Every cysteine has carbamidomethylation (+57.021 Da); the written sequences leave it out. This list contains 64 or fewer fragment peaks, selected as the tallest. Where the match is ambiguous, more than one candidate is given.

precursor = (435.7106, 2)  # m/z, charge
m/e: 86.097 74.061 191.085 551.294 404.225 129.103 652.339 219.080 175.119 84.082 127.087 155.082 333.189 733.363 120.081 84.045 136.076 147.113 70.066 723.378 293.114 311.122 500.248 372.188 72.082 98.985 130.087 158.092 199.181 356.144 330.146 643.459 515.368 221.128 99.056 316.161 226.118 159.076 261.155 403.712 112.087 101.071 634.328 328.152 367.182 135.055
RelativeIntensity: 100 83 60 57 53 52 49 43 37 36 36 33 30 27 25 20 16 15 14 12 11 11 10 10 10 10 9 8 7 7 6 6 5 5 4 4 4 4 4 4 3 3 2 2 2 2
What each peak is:
175.119	y1
333.189	y3
404.225	y4
551.294	y5
652.339	y6
723.378	y7
219.080	b2
158.092	y1-NH3
316.161	y3-NH3
634.328	y6-H2O
155.082	b2-CH4SO
191.085	a2
403.712	parent-CH4SO++
74.061	Imm-T
112.087	Imm-R-NH3
120.081	Imm-F
Peptide candidates:
  M(ox)ATFAGTR: 99%
Modifications: oxidation on M1; Molecular formula: C36H59N11O12S; Mass error: +0.1 ppm; Bonds covered: 6 of 7; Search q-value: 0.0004; Measured neutral mass: 869.407 Da

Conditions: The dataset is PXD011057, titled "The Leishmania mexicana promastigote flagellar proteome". Sample from Leishmania mexicana MHOM/GT/2001/U1103. Calcium shock and shearing, sucrose gradient centrifugation, 1% octylglucoside soluble/insoluble split; SDS-PAGE lanes cut into eight gel slices, TCEP/iodoacetamide, PNGase F deglycosylation, trypsin digestion, C18 desalting; Ultimate 3000 RSLCnano coupled to Q Exactive Orbitrap. Sample conditions: run type: fraction series; time: promastigote stage; material: deflagellated cell bodies; extract: detergent-soluble (1% octylglucoside supernatant); fraction: gel slice 3. Proteins were cut into peptides with trypsin. Data were collected on Q Exactive.